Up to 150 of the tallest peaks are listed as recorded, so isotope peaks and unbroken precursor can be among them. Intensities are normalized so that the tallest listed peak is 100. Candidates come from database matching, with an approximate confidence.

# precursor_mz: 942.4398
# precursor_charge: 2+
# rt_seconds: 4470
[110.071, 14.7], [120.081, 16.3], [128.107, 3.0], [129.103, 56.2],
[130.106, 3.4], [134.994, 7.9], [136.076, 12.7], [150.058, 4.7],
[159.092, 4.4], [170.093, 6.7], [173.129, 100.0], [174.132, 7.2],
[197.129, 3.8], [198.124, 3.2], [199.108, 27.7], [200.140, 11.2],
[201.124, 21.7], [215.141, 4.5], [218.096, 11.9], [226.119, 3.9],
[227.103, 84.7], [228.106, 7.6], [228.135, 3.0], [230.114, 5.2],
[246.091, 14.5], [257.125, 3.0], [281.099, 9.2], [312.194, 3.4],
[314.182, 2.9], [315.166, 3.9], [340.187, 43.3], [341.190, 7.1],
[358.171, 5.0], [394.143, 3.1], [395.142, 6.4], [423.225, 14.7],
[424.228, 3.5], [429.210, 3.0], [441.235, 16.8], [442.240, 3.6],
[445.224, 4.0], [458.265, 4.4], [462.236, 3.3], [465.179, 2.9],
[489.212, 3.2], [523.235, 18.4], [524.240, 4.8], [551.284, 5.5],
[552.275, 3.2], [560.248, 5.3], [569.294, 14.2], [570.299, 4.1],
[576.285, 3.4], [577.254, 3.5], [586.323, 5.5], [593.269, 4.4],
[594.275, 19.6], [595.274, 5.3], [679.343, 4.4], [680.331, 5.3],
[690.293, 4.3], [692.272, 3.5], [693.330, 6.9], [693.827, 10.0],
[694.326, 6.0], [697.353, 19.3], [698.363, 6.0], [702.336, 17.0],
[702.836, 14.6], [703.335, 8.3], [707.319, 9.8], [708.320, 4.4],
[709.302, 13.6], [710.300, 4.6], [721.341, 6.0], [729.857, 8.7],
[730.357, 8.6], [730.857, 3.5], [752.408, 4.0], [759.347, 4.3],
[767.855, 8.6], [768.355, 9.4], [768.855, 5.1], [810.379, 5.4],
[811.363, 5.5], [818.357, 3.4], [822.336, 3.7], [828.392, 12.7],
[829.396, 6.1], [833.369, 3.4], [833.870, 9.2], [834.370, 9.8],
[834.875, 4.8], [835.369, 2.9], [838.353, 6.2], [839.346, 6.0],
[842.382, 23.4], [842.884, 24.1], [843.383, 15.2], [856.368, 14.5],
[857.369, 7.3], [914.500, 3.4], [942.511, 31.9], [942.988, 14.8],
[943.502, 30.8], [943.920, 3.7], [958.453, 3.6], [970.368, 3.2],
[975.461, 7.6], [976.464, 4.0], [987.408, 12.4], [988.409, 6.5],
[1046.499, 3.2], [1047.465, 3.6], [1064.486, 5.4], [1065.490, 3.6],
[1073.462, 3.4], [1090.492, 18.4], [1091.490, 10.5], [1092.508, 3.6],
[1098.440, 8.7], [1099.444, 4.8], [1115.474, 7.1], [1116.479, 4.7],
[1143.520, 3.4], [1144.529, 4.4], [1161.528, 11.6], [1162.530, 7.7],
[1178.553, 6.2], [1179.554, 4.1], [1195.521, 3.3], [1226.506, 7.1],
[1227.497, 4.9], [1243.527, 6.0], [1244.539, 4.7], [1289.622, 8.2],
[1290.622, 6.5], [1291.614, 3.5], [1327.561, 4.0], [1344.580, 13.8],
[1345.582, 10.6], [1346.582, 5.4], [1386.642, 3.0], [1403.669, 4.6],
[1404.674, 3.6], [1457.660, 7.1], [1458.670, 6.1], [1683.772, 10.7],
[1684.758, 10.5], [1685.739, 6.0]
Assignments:
mz,ion
150.058,y1
281.099,y2
395.142,y3
523.235,y4
594.275,y5
709.302,y6
856.368,y7
987.408,y8
1115.474,y9
1243.527,y10
1344.580,y11
1457.660,y12
842.382,y14^2
201.124,b2
577.254,y5-NH3
692.272,y6-NH3
838.353,y7-H2O
839.346,y7-NH3
1098.440,y9-NH3
1226.506,y10-NH3
1327.561,y11-NH3
833.369,y14-H2O^2
833.870,y14-NH3^2
173.129,a2
314.182,internal AKN
315.166,internal DAK
340.187,internal PEL
358.171,internal TQQ
394.143,internal MFD
429.210,internal DAKN
441.235,internal PELT
445.224,internal AKNM
462.236,internal FDAK
465.179,internal MFDA
489.212,internal TQQM
569.294,internal PELTQ
697.353,internal PELTQQ
120.081,imm F
174.132,a2+i
341.190,internal PEL+i
442.240,internal PELT+i
524.240,y4+i
570.299,internal PELTQ+i
595.274,y5+i
698.363,internal PELTQQ+i
710.300,y6+i
834.370,y14-NH3^2+i
834.875,y14-NH3^2+2i
835.369,y14-NH3^2+3i
842.884,y14^2+i
843.383,y14^2+2i
857.369,y7+i
988.409,y8+i
1099.444,y9-NH3+i
1116.479,y9+i
1244.539,y10+i
1345.582,y11+i
1346.582,y11+2i
1458.670,y12+i
Proposed peptide: TVPELTQQMFDAKNMM
Certainty: very high
Modifications: none | Elemental formula: C80H130N20O26S3 | Monoisotopic mass: 1882.8627 Da | Cleavages seen: 13 of 15 | Observed mass: 1882.865 Da

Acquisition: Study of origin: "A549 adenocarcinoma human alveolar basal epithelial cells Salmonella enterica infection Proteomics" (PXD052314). The study covers Escherichia coli and Homo sapiens. The sample: strain: A549; material: cells. Was there a digestion step? No, the peptides were measured without protease treatment. The mass spectrometer used was Orbitrap Exploris 480, with HCD as the fragmentation method.